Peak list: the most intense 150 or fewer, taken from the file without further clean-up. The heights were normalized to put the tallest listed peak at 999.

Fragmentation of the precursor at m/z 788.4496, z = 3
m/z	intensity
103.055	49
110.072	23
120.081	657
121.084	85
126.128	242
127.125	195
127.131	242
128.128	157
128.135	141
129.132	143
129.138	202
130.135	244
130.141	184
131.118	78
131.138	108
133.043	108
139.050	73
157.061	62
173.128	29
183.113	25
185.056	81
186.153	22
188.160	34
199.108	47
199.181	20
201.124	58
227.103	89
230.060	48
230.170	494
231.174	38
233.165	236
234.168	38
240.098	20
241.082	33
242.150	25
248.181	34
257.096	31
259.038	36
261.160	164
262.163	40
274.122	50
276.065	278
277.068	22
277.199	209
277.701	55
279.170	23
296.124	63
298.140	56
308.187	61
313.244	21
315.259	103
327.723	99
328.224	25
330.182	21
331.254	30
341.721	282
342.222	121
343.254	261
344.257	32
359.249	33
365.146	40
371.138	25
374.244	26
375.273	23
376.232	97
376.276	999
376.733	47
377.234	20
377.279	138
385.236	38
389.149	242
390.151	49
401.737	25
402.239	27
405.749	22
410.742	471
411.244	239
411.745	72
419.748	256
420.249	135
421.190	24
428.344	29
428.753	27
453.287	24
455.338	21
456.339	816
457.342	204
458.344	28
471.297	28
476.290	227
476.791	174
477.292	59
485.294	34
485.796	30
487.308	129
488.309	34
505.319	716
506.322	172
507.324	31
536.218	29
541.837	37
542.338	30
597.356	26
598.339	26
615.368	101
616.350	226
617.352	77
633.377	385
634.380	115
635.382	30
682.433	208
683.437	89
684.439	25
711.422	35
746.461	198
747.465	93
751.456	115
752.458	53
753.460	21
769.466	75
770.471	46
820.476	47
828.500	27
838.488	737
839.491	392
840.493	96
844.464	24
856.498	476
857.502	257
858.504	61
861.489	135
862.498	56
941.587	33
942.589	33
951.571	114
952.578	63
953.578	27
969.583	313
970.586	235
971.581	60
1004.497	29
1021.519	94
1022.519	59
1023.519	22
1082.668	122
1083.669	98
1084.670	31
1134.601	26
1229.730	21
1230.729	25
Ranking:
1) [TMT6plex]-ILPESSILFLC[Carbamidomethyl]DLQEK[TMT6plex] (0.99)
Modified residues: a TMT 6/10/11-plex tag on the N-terminus, carbamidomethylation on C11 and a TMT 6/10/11-plex tag on K16; Monoisotopic mass: 2362.3224 Da; Precursor error: +1.9 ppm; Explained intensity: 78%; Bond coverage: 14 of 15; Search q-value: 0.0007; Taxon: Mus musculus; Observed mass: 2362.327 Da
Fragment annotation: 120.081 [F immonium], 121.084 [F immonium 13C], 126.128 [reporter], 127.125 [reporter], 127.131 [reporter], 128.128 [reporter], 128.135 [reporter], 129.132 [reporter], 129.138 [reporter], 130.135 [reporter], 130.141 [reporter], 131.138 [reporter], 133.043 [C(cam) immonium], 173.128 [SI-CO internal], 183.113 [SI-H2O internal], 199.108 [PE-CO internal], 201.124 [SI internal], 227.103 [PE internal], 230.170 [tag ion], 231.174 [tag ion 13C], 233.165 [LF-CO internal], 234.168 [LF-CO internal 13C], 242.150 [LQ internal], 261.160 [LF internal], 262.163 [LF internal 13C], 274.122 [LC[Carbamidomethyl] internal], 276.065 [C[Carbamidomethyl]D internal], 277.068 [C[Carbamidomethyl]D internal 13C], 308.187 [y3-H2O 2+], 315.259 [a1], 343.254 [b1], 344.257 [b1 13C], 359.249 [y1-NH3], 374.244 [ILF internal], 376.276 [y1], 377.279 [y1 13C], 389.149 [LC[Carbamidomethyl]D internal], 390.151 [LC[Carbamidomethyl]D internal 13C], 421.190 [FLC[Carbamidomethyl] internal], 428.344 [a2], 456.339 [b2], 457.342 [b2 13C], 458.344 [b2 13C2], 487.308 [y2-H2O], 488.309 [y2-H2O 13C], 505.319 [y2], 506.322 [y2 13C], 507.324 [y2 13C2], 536.218 [FLC[Carbamidomethyl]D internal], 615.368 [y3-H2O], 616.350 [y3-NH3], 617.352 [y3-NH3 13C], 633.377 [y3], 634.380 [y3 13C], 635.382 [y3 13C2], 682.433 [b4], 683.437 [b4 13C], 684.439 [b4 13C2], 746.461 [y4], 747.465 [y4 13C], 751.456 [b5-H2O], 752.458 [b5-H2O 13C], 753.460 [b5-H2O 13C2], 769.466 [b5], 770.471 [b5 13C], 828.500 [a6], 838.488 [b6-H2O], 839.491 [b6-H2O 13C], 840.493 [b6-H2O 13C2], 844.464 [y5-NH3], 856.498 [b6], 857.502 [b6 13C], 858.504 [b6 13C2], 861.489 [y5], 862.498 [y5 13C], 941.587 [a7], 942.589 [a7 13C], 951.571 [b7-H2O], 952.578 [b7-H2O 13C], 953.578 [b7-H2O 13C2], 969.583 [b7], 970.586 [b7 13C], 971.581 [b7 13C2], 1004.497 [y6-NH3], 1021.519 [y6], 1022.519 [y6 13C], 1023.519 [y6 13C2], 1082.668 [b8], 1083.669 [b8 13C], 1084.670 [b8 13C2], 1134.601 [y7], 1229.730 [b9], 1230.729 [b9 13C]

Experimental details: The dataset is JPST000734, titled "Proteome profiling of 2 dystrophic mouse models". Source species: Mus musculus. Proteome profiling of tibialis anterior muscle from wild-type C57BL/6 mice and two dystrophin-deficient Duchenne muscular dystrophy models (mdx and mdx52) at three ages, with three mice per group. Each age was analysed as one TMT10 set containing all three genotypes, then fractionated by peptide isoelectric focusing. Sample conditions: strain: C57BL/6 background; material: tibialis anterior muscle; health: mixed: healthy and Duchenne muscular dystrophy models; time: 80 weeks of age; multiplexed genotypes: wild type, mdx, mdx52 (3 mice each); fraction: IEF fraction 31. The digesting enzyme was trypsin. Instrument = Q Exactive; fragmentation = HCD.